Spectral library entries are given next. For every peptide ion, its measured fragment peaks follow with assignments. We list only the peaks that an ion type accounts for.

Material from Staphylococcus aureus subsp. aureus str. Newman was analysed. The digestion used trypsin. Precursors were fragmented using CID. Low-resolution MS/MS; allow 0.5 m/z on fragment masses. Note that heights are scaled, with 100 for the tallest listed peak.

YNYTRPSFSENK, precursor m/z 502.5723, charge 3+
278.17 = 11 b2
441.22 = 3 b3
482.93 = 7 y8^2
533.41 = 21 y9^2
614.95 = 100 y10^2
808.50 = 3 y7
Estimated confidence: 99%